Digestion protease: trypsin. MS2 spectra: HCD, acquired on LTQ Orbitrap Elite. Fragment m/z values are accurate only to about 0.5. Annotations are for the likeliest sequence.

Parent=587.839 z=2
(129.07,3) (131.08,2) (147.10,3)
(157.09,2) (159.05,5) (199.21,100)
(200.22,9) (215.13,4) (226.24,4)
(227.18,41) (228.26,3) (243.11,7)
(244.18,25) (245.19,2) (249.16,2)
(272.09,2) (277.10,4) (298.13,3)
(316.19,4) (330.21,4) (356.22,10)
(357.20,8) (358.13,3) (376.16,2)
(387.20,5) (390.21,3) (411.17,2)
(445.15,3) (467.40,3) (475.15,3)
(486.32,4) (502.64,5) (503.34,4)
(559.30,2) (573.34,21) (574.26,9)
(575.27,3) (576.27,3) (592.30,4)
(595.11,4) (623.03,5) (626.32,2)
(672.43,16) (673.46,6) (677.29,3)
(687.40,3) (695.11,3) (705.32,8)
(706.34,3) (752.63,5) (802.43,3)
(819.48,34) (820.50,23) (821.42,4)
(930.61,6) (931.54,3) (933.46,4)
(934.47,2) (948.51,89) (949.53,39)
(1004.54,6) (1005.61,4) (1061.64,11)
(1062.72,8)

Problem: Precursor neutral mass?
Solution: (m/z − 1.00728) × 2 = 1173.663 Da.

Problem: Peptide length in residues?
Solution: The peptide is 10 residues long.

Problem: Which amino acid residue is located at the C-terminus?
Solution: It is lysine (K).

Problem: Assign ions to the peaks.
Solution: y1 at 147.10, y2 at 244.18, y4 at 486.32, y5 at 573.34, y6 at 672.43, y7 at 819.48, y8 at 948.51, y9 at 1061.64, b2 at 227.18, b3 at 356.22, b4 at 503.34, y1-18 at 129.07, y2-18 at 226.24, y7-17 at 802.43, a2 at 199.21, y5+i at 574.26, y6+i at 673.46, y7+i at 820.50, y8+i at 949.53, y9+i at 1062.72

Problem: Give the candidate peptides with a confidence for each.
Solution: IIEFVSELPK, almost certain

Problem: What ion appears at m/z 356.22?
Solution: For m/z 356.22, the assignment is b3: the first 3 residues (IIE), charge 1+.

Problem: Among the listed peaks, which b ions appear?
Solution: b2, b3 and b4.

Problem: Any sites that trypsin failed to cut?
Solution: No, none.